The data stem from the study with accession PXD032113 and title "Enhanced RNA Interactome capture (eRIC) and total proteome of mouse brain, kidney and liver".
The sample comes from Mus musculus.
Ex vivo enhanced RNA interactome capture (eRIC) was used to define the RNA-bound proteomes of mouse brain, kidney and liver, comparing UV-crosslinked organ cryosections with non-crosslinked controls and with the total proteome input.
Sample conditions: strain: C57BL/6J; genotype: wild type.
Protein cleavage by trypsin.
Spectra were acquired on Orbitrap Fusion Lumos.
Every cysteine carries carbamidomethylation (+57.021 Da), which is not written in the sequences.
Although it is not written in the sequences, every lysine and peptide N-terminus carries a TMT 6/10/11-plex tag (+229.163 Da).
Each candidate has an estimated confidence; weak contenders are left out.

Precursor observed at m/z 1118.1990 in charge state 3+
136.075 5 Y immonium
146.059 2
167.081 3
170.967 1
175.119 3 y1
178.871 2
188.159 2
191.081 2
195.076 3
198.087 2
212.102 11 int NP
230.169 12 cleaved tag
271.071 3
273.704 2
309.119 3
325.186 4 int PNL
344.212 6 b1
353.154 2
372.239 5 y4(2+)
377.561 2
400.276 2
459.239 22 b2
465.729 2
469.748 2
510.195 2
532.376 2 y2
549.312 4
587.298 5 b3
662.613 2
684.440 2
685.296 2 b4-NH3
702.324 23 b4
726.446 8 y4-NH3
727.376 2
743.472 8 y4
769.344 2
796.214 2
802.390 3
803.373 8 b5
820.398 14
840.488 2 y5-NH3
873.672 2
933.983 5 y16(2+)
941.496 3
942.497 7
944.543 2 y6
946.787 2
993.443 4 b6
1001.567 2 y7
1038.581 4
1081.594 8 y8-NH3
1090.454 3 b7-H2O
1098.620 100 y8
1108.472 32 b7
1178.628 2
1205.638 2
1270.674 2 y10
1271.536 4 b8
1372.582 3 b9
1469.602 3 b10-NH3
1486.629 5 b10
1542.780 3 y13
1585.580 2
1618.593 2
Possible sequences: {"NDQDTW[+3.9949]DYTNPNLSGQGDPGSNPNKR": 0.90}
Elemental formula: C134[13C]8H216N40[15N]2O52
Theoretical neutral mass: 3351.5758 Da
Error: -0.2 ppm
Matched intensity: 76%
Bond coverage: 18 of 25
Protein match: Heterogeneous nuclear ribonucleoprotein L (Hnrnpl, Q8R081)
Protein positions: 275-300
Species: Mus musculus
Order taken from the database: P11-L13, S14-Q16, G17-D18, S21-N22, P23-N24